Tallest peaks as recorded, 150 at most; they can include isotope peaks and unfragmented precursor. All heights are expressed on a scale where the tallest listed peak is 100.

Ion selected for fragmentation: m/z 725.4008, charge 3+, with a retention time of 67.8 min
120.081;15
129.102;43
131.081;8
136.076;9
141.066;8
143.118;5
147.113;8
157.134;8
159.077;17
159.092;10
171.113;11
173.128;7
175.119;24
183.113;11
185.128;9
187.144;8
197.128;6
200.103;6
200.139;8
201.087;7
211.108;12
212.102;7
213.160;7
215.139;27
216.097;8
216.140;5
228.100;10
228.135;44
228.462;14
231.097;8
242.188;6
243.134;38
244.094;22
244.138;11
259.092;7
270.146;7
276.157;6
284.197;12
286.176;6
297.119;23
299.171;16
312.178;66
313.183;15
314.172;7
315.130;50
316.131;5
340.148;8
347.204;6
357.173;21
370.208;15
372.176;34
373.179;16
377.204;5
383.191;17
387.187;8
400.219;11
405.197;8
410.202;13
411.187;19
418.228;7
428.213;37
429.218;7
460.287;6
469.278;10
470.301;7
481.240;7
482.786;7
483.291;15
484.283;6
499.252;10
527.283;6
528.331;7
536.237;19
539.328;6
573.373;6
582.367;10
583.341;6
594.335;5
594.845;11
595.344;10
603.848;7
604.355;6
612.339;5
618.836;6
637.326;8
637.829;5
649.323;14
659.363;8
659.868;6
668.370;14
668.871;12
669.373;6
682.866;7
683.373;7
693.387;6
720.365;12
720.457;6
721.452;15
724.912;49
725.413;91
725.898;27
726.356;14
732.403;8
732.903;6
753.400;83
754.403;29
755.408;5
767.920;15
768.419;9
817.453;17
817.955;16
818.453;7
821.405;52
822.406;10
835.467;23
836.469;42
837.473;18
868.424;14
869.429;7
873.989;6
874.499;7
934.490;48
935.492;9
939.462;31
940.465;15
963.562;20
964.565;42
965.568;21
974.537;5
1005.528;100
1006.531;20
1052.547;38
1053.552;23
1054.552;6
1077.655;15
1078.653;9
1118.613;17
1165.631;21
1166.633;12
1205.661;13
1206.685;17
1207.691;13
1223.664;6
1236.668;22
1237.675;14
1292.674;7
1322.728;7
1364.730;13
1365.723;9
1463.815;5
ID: INEAIVAVQAIIADPKTDHR, 99%
Mods: none
Elemental formula: C95H160N28O30
Cleavages seen: 15 of 19
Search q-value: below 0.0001
Protein: RNA transcription, translation and transport factor protein (RTRAF, Q9Y224)
Species: Homo sapiens
Order not fixed by the main ion series: I1-N2, P15-D18
Identified fragments: {"175.119": "y1", "312.178": "y2", "753.400": "y6", "377.204": "y6++", "868.424": "y7", "939.462": "y8", "1052.547": "y9", "1165.631": "y10", "1236.668": "y11", "618.836": "y11++", "1364.730": "y12", "682.866": "y12++", "732.403": "y13++", "767.920": "y14++", "817.453": "y15++", "873.989": "y16++", "228.135": "b2", "357.173": "b3", "428.213": "b4", "211.108": "b2-NH3", "340.148": "b3-NH3", "410.202": "b4-H2O", "411.187": "b4-NH3", "693.387": "b7-H2O", "200.139": "a2", "400.219": "a4", "284.197": "int AIV", "297.119": "int NEA-H2O", "299.171": "int AVQ", "314.172": "int EAI", "315.130": "int NEA", "370.208": "int AVQA", "313.183": "y2 isotope", "316.131": "int NEA isotope", "429.218": "b4 isotope", "683.373": "y12++ isotope", "732.903": "y13++ isotope", "754.403": "y6 isotope", "755.408": "y6 2nd isotope", "768.419": "y14++ isotope", "817.955": "y15++ isotope", "818.453": "y15++ 2nd isotope", "869.429": "y7 isotope", "874.499": "y16++ isotope", "940.465": "y8 isotope", "1053.552": "y9 isotope", "1054.552": "y9 2nd isotope", "1166.633": "y10 isotope", "1237.675": "y11 isotope", "1365.723": "y12 isotope"}
Further peaks fit a co-eluting peptide: IEEIKDFLLTAR, 2+, precursor 724.41. Ions: b2 243.134, y3 347.204, b3 372.176, y4 460.287, y5 573.373, y7 835.467, y8 963.562

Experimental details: The biological source of the sample is Homo sapiens. The sample: strain: HEK-293T; material: nuclear extract; extract: mNeonGreen-Trap immunoprecipitation. The proteins had been digested by trypsin. Spectra from Orbitrap Exploris 480, fragmentation method HCD.